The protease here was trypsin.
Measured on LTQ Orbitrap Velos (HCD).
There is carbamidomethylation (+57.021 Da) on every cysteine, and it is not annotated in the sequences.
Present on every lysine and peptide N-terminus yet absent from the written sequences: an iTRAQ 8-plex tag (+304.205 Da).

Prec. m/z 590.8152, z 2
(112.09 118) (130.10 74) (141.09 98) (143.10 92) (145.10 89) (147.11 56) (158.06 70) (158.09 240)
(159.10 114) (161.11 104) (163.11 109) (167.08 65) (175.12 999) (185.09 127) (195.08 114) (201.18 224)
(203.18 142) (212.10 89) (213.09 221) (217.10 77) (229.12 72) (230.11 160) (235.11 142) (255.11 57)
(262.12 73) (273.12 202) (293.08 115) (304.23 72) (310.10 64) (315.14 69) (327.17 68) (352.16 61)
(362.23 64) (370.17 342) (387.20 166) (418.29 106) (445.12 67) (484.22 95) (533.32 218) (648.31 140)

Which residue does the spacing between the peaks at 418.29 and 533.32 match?
Difference 115.03, in line with aspartate (D) (residue mass 115.03).

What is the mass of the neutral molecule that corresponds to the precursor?
1179.616 Da, where the mass equals 2 times (m/z − 1.00728).

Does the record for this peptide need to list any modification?
No, none to report.

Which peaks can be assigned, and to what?
175.12 is y1, 387.20 is y3, 648.31 is y5, 418.29 is b1, 533.32 is b2, 158.09 is y1-NH3, 273.12 is y2-NH3, 370.17 is y3-NH3, 484.22 is y4-NH3, 185.09 is PD-CO internal, 212.10 is NP internal, 213.09 is PD internal, 262.12 is FN internal, 112.09 is immonium R-NH3

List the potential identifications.
LDFNPDR
ID confidence: confident, 98%

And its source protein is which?
Lanosterol 14-alpha demethylase (Cyp51a1, Q64654, Rattus norvegicus), residues 419 to 425.

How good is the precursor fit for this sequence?
Calculated m/z: 590.8168; error: -2.7 ppm.

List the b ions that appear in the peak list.
b1 and b2.